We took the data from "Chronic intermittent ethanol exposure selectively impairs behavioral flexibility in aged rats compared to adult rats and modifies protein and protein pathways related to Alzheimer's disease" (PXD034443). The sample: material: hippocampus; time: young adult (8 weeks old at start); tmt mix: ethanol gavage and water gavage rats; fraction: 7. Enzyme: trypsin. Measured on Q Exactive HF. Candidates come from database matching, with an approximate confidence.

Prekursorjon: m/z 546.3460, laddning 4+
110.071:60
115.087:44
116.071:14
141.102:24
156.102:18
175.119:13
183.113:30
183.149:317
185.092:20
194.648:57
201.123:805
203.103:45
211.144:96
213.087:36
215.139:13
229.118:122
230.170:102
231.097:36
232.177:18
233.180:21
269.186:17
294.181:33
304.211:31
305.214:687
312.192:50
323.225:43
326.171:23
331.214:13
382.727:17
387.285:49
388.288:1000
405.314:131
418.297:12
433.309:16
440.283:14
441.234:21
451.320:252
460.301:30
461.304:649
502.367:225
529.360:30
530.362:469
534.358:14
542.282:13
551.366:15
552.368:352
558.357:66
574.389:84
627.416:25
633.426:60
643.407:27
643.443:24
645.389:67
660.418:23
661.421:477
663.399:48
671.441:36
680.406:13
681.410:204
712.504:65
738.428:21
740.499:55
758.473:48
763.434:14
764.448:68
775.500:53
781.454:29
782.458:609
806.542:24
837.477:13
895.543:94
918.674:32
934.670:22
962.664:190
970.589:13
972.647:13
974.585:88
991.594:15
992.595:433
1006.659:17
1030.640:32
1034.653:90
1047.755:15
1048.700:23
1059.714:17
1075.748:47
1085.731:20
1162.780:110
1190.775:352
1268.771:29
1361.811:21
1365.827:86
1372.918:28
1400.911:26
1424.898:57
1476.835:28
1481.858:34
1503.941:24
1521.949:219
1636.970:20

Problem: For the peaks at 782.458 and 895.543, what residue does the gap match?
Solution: The distance between the peaks is 113.085, which fits the residue mass of leucine or isoleucine (L/I), 113.084.

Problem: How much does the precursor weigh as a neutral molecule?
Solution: Applying (m/z − 1.00728) × 4 yields 2181.355 Da.

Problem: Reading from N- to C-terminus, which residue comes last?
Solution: K = lysine.

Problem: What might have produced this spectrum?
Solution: DLK[+304.2071]PK[+304.2071]PITETK[+304.2071] (prob. 0.99)

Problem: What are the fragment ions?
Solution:
internal PI-CO	183.149
a2	201.123
internal TE-CO	203.103
internal PI	211.144
internal TE-H2O	213.087
internal IT	215.139
b2	229.118
internal TE	231.097
internal PIT-H2O	294.181
tag ion	305.214
internal PIT	312.192
b3^2	331.214
y4-H2O^2	382.727
y1-H2O	433.309
internal PITE	441.234
y1	451.320
internal K[+304.2071]P-CO	502.367
internal K[+304.2071]P	530.362
y2-H2O	534.358
internal PITET	542.282
y2	552.368
internal PK[+304.2071]P	627.416
a3	633.426
b3-H2O	643.407
internal LK[+304.2071]P	643.443
b3	661.421
y3-H2O	663.399
y3	681.410
internal PK[+304.2071]PI	740.499
b4	758.473
y4-H2O	764.448
y4	782.458
y5	895.543
internal K[+304.2071]PK[+304.2071]	962.664
internal PK[+304.2071]PITE	970.589
y6-H2O	974.585
y6	992.595
internal K[+304.2071]PK[+304.2071]P	1059.714
internal LK[+304.2071]PK[+304.2071]	1075.748
a5	1162.780
b5	1190.775
a7	1372.918
b7	1400.911
y7	1424.898
y8-H2O	1503.941
y8	1521.949

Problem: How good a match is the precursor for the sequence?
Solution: The calculated m/z comes out at 546.3461, for an error of -0.2 ppm.

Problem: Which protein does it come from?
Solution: Microtubule-associated protein 4 (Map4, Q5M7W5), residues 744 to 754.

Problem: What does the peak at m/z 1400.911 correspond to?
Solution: That's b7 at m/z 1400.911, in other words the first 7 residues (DLKPKPI), charge 1+.